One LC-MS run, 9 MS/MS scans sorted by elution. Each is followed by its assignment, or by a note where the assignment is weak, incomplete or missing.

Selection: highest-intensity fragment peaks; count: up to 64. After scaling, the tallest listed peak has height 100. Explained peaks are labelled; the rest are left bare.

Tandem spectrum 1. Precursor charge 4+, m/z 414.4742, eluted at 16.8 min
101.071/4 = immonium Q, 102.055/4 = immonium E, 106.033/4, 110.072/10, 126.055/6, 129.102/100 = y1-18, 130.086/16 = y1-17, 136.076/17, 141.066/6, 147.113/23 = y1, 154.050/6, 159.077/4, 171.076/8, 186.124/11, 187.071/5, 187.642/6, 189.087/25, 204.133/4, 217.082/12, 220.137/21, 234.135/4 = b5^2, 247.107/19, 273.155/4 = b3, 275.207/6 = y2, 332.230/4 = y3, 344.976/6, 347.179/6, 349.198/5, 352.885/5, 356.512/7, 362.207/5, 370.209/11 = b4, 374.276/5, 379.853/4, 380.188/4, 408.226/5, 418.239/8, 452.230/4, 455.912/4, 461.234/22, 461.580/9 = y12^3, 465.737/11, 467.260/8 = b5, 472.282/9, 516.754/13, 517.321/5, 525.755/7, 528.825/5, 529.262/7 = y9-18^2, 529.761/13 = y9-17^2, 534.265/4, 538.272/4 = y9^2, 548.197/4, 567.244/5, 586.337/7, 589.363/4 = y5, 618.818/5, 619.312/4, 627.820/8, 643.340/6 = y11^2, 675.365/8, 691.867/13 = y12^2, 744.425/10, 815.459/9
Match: SGKPPLQN(+0.98)NEKEGKK - tentative; SGKPPLQNN(+0.98)EKEGKK - tentative; SGKPPLQ(+0.98)NNEKEGKK - doubtful

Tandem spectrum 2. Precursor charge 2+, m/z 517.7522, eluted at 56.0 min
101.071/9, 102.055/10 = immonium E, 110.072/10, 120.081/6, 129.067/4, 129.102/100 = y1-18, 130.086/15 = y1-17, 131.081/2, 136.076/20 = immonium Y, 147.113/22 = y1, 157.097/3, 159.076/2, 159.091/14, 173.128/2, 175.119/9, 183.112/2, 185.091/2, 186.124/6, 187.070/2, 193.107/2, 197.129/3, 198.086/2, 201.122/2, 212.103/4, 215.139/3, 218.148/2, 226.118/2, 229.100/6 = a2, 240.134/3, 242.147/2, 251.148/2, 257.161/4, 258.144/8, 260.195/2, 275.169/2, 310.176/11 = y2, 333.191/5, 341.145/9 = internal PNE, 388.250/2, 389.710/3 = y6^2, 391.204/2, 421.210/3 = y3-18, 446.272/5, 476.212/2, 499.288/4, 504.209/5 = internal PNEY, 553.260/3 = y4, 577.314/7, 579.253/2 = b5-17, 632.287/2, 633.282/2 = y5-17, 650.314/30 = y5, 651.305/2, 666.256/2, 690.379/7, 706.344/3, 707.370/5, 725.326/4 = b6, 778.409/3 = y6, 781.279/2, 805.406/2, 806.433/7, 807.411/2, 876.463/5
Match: C(+39.99)IKPNEYK - leaning

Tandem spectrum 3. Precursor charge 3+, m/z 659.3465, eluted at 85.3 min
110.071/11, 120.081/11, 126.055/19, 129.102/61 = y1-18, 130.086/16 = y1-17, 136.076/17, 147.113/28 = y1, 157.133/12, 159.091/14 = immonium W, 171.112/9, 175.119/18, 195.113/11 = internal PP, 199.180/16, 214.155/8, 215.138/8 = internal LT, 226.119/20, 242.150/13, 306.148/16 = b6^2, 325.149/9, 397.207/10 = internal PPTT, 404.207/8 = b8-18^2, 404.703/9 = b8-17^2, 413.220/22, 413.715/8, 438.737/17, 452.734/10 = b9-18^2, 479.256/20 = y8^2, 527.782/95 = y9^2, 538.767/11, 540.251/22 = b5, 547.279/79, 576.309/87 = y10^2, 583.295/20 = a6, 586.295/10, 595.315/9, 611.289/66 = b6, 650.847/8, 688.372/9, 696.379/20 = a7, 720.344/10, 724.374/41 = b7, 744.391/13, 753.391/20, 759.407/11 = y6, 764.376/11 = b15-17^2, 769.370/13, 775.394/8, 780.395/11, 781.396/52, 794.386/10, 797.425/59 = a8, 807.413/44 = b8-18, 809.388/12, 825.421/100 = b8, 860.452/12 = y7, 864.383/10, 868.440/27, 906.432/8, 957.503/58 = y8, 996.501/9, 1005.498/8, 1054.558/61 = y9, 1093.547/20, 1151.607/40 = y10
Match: RDGPNALTPPPTTPEWVK - confident

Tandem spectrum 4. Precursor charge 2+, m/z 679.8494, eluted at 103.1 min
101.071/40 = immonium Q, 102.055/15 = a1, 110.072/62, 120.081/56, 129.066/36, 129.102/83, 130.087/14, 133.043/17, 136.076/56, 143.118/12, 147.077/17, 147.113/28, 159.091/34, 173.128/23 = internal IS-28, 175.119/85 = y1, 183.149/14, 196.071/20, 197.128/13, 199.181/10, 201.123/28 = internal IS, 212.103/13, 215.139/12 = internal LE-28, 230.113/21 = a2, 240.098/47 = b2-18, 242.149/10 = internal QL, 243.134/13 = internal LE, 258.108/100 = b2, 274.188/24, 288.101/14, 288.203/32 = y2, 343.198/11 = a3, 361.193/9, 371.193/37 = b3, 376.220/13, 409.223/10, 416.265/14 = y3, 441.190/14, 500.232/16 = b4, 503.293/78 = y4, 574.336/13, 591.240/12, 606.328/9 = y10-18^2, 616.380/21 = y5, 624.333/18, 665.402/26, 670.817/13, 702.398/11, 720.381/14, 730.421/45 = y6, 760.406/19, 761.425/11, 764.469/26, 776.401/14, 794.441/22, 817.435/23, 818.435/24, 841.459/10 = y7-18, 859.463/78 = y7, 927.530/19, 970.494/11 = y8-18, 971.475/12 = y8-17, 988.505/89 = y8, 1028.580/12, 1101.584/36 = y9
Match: (+27.99)-TQLEENISQLR - fairly confident

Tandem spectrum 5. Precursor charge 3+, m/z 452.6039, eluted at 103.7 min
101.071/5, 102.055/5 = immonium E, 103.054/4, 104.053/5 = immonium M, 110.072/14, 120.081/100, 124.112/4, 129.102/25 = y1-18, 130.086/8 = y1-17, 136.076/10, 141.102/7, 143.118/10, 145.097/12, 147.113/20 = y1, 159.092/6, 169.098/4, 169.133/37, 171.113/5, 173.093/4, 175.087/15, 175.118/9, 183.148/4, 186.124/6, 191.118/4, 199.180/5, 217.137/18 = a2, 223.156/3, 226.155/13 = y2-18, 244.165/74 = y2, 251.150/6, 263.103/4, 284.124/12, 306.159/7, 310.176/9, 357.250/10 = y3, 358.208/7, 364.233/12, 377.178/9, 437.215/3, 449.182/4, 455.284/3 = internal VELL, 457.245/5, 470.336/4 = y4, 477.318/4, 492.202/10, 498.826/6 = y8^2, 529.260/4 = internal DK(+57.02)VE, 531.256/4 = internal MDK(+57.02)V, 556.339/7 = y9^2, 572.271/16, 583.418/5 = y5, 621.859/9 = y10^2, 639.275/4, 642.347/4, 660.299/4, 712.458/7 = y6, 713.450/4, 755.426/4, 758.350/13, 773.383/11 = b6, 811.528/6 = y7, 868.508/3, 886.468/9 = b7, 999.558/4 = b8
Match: LMDK(+57.02)VELLLPK - leaning

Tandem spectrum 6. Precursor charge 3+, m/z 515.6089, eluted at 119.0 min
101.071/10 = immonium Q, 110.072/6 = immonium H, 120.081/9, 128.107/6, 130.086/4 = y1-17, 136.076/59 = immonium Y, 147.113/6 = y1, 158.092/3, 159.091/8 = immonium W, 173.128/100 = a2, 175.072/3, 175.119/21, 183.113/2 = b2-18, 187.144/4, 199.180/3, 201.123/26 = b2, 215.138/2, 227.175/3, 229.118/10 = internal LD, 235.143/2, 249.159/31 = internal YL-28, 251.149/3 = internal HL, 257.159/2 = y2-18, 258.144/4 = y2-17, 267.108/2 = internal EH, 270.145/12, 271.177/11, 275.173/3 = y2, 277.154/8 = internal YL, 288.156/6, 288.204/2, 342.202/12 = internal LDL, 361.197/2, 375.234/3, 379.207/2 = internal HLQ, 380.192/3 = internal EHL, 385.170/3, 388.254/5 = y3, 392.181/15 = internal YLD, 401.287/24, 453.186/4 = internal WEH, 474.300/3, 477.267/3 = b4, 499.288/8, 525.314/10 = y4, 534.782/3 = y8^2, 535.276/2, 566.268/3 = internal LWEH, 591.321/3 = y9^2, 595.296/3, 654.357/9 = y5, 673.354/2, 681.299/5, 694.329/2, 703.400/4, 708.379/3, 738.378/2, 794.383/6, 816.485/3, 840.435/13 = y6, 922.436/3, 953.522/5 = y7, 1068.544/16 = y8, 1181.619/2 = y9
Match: TVYLDLWEHLQK - confident

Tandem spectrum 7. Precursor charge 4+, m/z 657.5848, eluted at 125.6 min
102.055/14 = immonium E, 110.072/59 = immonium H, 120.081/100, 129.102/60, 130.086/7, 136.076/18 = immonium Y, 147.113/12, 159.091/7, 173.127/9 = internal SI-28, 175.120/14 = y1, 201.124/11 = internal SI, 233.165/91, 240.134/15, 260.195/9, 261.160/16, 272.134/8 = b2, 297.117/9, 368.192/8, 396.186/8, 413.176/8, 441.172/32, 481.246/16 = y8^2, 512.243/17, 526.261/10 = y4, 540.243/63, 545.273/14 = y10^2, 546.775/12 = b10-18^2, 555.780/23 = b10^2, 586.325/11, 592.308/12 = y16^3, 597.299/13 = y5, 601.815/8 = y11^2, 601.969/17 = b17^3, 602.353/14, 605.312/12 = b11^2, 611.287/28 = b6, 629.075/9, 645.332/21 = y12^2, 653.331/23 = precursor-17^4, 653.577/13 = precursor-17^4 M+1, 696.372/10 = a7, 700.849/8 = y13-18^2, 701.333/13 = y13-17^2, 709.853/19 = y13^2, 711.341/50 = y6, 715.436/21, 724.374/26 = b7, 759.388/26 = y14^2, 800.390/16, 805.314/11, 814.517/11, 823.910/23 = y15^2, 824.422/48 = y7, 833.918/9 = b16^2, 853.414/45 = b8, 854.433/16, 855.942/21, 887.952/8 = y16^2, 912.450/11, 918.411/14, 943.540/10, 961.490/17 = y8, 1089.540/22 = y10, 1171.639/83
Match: N(+0.98)RPGNALEKEVESIGAHLNAYSTR - fairly confident; NRPGN(+0.98)ALEKEVESIGAHLNAYSTR - doubtful

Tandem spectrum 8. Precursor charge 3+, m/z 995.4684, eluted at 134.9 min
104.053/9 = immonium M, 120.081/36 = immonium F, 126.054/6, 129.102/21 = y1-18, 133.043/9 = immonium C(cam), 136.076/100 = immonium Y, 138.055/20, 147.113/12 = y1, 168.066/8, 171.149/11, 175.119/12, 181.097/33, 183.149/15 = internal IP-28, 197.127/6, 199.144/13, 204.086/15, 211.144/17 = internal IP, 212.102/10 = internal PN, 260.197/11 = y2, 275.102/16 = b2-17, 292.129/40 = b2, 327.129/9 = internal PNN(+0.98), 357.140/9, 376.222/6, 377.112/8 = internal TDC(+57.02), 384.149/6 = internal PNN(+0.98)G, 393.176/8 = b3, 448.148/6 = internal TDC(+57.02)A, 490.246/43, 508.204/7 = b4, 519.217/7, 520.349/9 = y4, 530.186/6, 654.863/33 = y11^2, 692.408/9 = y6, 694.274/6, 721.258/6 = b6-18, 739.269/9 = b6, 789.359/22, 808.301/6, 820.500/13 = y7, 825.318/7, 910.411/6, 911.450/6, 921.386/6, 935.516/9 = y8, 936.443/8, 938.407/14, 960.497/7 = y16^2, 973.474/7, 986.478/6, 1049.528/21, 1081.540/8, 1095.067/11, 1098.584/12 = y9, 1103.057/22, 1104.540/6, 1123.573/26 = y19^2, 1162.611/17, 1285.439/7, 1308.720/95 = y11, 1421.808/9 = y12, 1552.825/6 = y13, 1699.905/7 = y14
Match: YQTDC(+57.02)APNN(+0.98)GYFMIPLYDKGDFILK - fairly confident; YQTDC(+57.02)APN(+0.98)NGYFMIPLYDKGDFILK - doubtful

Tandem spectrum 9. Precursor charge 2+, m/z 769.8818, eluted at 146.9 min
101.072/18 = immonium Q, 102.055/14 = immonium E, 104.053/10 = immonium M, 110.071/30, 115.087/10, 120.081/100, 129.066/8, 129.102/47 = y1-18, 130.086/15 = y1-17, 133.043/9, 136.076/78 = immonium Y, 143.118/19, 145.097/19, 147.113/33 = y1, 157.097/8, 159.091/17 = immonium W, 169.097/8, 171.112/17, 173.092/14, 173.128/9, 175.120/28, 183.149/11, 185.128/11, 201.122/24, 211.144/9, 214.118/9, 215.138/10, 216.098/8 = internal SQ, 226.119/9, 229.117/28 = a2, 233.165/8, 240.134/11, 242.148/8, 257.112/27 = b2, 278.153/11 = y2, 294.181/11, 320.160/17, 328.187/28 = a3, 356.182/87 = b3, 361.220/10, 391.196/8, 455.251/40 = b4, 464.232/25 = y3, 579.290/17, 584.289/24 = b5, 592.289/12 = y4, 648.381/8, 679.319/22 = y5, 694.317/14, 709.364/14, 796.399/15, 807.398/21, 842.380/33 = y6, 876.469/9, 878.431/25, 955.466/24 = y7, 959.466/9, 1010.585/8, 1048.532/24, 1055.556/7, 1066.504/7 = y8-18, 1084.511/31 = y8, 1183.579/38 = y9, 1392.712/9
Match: (+27.99)-DLVVELYSQWMK - fairly confident

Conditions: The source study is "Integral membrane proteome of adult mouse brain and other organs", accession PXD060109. The specimen is from Mus musculus. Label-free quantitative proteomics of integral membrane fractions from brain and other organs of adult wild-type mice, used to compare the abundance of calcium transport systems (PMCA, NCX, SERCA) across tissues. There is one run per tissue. Experimental condition: genotype: wild type; material: kidney; extract: integral membrane fraction (carbonate-extracted); time: adult. Digestion of the proteins employed trypsin.